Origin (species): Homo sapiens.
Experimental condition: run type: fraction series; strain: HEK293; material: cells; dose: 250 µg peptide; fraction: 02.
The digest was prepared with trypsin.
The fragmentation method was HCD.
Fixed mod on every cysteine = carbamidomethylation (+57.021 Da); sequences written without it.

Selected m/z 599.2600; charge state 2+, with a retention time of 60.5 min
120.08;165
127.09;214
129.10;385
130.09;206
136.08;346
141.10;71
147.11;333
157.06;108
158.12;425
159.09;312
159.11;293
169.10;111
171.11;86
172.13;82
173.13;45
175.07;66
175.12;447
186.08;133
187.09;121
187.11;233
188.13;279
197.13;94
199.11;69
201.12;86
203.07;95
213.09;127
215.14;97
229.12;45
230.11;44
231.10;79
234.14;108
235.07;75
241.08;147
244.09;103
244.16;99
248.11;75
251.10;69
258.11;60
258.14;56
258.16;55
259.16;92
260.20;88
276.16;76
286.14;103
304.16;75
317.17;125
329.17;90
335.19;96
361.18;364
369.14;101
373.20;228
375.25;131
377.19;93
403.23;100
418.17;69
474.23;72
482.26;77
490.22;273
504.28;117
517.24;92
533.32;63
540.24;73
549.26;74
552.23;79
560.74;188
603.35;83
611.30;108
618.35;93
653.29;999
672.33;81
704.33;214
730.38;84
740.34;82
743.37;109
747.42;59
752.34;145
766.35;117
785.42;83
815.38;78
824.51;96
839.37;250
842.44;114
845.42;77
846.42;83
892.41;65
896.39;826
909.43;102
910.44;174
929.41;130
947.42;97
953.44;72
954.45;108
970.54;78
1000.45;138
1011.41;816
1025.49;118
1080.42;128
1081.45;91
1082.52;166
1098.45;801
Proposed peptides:
#1 VSDGWYEGER - 0.99
Mods: none
Calculated mass: 1196.5098 Da
Precursor mass error: -3.6 ppm
Matched intensity: 39%
Cleavages seen: 9 of 9
Source protein: Rho guanine nucleotide exchange factor 26 (ARHGEF26, Q96DR7)
Position in protein: 822-831
Neutral mass: 1196.505 Da
Fragment ions: 175.12 (y_1) | 304.16 (y_2) | 361.18 (y_3) | 490.22 (y_4) | 653.29 (y_5) | 839.37 (y_6) | 896.39 (y_7) | 1011.41 (y_8) | 1098.45 (y_9) | 187.11 (b_2) | 169.10 (b_2-H2O) | 159.11 (a_2) | 136.08 (imm(Y)) | 159.09 (imm(W))